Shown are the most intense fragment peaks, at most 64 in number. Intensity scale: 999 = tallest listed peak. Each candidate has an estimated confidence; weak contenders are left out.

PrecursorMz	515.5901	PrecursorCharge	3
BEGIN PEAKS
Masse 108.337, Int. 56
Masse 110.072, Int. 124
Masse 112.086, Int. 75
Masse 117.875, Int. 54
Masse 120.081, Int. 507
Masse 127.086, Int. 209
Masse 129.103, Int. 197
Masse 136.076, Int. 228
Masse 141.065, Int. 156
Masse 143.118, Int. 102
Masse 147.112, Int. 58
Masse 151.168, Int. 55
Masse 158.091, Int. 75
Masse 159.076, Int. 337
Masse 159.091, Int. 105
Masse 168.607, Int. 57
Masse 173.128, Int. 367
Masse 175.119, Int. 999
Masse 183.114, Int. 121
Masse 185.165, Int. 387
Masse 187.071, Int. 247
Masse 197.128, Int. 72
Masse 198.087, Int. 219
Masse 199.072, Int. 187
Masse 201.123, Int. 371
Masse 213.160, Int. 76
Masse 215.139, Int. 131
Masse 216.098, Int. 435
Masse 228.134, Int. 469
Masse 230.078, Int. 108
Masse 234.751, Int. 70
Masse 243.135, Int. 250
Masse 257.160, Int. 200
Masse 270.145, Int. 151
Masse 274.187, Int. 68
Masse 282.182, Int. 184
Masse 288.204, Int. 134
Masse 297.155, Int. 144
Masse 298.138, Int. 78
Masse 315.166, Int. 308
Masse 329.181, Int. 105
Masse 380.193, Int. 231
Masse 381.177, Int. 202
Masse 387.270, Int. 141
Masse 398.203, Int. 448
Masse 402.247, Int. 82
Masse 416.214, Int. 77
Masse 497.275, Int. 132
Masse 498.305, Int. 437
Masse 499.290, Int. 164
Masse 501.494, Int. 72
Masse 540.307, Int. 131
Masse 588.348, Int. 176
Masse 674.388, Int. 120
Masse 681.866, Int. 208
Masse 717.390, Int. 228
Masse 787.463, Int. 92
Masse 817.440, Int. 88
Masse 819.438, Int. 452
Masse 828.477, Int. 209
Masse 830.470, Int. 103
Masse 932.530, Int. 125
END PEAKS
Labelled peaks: {"y1": 175.119, "y2": 288.204, "y4": 588.348, "y5": 717.390, "y6": 830.470, "b2": 187.071, "y1-NH3": 158.091, "a2": 159.076, "immonium R-NH3": 112.086}
Sequences that fit:
#1 GEVDNAELEEK[Carbamyl]LR	high
Molecular formula: C63H105N19O26 | Bonds covered: 6 of 12 | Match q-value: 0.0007 | Residues the ladder does not order: G1-E2, V3-E7, E10-K11

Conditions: The biological material was derived from Pseudomonas aeruginosa BWHPSA046. The sample: strain: PAO1; material: total cell lysate; extract: streptavidin enrichment of desthiobiotin-clicked proteins. The digestion used trypsin. The data come from Q Exactive Plus. Multiply charged fragments may be listed at their singly charged m/z, since the data were charge-deconvoluted.